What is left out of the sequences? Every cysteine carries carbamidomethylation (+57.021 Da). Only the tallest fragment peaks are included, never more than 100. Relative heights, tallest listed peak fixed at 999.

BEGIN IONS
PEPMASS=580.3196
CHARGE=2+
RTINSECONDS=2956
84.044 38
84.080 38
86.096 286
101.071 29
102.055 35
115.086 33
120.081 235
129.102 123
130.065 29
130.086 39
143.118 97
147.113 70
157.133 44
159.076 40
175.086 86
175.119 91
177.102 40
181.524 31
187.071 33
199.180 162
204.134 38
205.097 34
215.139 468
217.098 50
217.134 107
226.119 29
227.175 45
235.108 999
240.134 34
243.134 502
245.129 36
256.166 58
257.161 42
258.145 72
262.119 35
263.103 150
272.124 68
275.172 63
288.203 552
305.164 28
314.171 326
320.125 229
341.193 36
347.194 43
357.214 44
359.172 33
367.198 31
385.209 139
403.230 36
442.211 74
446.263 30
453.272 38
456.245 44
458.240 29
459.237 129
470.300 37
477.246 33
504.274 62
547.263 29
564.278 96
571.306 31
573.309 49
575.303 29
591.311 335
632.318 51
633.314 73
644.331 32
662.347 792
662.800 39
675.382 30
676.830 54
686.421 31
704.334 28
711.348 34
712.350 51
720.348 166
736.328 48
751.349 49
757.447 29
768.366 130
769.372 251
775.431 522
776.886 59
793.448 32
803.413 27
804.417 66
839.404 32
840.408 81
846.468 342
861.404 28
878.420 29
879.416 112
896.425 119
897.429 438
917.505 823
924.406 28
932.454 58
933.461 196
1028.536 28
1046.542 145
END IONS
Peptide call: LEAALASTDIR (confidence 0.99)
Modified residues: none | Precursor mass error: +0.2 ppm | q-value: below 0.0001 | Protein: Malonyl-CoA:ACP transacylase (MAT) domain-containing protein (KIW84_054376, A0A9D4WU58) | Residues: 295-305 | Measured neutral mass: 1158.625 Da | Order not fixed by the main ion series: none
Assignments: 175.12 y1; 288.20 y2; 403.23 y3; 504.27 y4; 591.31 y5; 662.35 y6; 775.43 y7; 846.47 y8; 917.51 y9; 1046.54 y10; 243.13 b2; 314.17 b3; 385.21 b4; 644.33 y6-H2O; 1028.54 y10-H2O; 367.20 b4-H2O; 215.14 a2; 357.21 a4; 159.08 internal AS; 256.17 internal AAL; 272.12 internal EAA; 84.04 imm. E-H2O; 86.10 imm. L/I; 102.06 imm. E
Probably mixed in: ILEEVEVAEK/2 at m/z 579.82, with 147.11 y1; 227.18 b2; 347.19 y3; 446.26 y4; 575.30 y5; 803.41 y7; 932.45 y8

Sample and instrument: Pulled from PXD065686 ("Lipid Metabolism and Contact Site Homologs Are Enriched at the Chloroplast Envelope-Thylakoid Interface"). The sample derives from Lathyrus oleraceus. Experimental condition: material: chloroplast membrane fraction; extract: sucrose gradient membrane fraction, in-gel tryptic digest. Proteolysis: trypsin. The instrument used was Orbitrap Eclipse.